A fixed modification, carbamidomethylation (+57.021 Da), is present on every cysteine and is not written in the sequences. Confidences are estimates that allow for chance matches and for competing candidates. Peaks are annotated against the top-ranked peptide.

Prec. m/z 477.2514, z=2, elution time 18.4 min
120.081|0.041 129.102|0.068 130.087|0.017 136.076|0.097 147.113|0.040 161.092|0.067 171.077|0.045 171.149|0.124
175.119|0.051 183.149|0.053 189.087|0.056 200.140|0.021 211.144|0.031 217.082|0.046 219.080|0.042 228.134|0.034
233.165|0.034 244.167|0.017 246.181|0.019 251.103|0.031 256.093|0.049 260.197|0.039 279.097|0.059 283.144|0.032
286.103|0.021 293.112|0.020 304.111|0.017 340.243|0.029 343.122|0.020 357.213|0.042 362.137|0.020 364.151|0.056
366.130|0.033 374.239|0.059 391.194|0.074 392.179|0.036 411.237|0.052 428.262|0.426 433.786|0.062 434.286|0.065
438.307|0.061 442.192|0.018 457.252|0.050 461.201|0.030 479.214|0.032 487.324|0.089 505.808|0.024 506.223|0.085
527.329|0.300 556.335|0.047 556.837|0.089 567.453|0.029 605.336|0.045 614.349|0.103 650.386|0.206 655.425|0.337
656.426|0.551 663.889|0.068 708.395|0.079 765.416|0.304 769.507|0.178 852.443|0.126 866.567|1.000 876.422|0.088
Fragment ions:
129.102 y1-H2O
130.087 y1-NH3
136.076 immonium Y
147.113 y1
161.092 a2
171.077 b2-H2O
189.087 b2
244.167 y4 2+
260.197 y2
286.103 b3-H2O
304.111 b3
357.213 y3-NH3
366.130 internal-SDY
374.239 y3
392.179 internal-DYL
479.214 internal-SDYL
487.324 y4
506.223 internal-DYLN
650.386 y5
765.416 y6
852.443 y7
Candidate: TSDYLNIK
Confidence in the match: confident, 99%
Mods: none
Molecular formula: C42H68N10O15
Monoisotopic mass: 952.4866 Da
Precursor error: +1.8 ppm
Intensity explained: 25%
Bonds covered: 7 of 7
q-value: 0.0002
Source protein: alanine transaminase (PPAR00522_LOCUS7866, A0A7S0UTI2)
Position in protein: 75-82
Observed mass: 952.488 Da
Order not shown by the fragments: none

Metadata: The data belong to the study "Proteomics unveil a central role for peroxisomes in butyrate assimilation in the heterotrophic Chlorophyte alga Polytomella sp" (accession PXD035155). The biological source of the sample is Polytomella sp. SAG 198.80. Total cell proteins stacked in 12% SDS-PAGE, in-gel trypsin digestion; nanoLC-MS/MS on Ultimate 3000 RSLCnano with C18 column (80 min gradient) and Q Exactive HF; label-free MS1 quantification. Recorded for this sample: strain: SAG 198.80; material: cells; medium: HBP medium with butyrate (1 gC/L); time: exponential growth phase. Cleavage enzyme: trypsin. Data were collected on Q Exactive HF.